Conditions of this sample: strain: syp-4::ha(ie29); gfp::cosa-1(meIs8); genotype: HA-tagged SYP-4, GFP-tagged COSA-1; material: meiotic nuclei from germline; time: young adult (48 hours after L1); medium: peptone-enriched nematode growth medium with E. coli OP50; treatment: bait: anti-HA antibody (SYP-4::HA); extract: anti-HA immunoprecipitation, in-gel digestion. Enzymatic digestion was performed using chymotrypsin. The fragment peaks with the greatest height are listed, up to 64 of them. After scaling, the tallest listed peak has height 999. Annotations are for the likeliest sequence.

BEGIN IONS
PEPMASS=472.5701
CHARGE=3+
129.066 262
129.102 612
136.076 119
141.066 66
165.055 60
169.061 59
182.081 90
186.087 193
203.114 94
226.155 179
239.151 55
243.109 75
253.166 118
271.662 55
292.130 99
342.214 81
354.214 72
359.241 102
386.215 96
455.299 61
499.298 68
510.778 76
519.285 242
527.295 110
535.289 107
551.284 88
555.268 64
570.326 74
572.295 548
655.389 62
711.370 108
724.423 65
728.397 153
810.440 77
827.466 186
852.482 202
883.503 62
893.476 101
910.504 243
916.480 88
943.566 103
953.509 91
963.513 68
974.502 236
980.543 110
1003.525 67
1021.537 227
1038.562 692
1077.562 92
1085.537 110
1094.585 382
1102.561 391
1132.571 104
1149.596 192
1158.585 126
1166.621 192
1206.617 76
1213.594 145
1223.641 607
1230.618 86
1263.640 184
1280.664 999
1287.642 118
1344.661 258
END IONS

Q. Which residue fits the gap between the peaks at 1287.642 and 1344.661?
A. Observed difference: 57.019. Matching residue: glycine (G). Residue mass: 57.021.

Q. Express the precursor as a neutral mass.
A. It is 1414.688 Da, since (m/z − 1.00728) × 3 gives that value.

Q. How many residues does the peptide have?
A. The peptide has 13 residues.

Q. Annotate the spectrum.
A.
572.30,y5
728.40,y6
827.47,y7
974.50,y8
1102.56,y9
1230.62,y10
1287.64,y11
1344.66,y12
129.07,b2
186.09,b3
555.27,y5-NH3
711.37,y6-NH3
810.44,y7-NH3
910.50,y8-CH4SO
1038.56,y9-CH4SO
1085.54,y9-NH3
1166.62,y10-CH4SO
1213.59,y10-NH3
1223.64,y11-CH4SO
1280.66,y12-CH4SO
243.11,int. GGQ

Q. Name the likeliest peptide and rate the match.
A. AGGQQM[+15.9949]VRPGGRW
Est. probability: 99%

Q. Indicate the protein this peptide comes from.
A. Polyadenylate-binding protein (Q17350), residues 447 to 459 (shared; other genes: 1).

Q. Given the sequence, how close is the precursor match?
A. Computed m/z 472.5702, giving -0.2 ppm error.

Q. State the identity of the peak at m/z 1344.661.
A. Peak at m/z 1344.661, assigned y12: the last 12 residues (GGQQMVRPGGRW), charge 1+.

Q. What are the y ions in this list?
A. y5, y6, y7, y8, y9, y10, y11 and y12.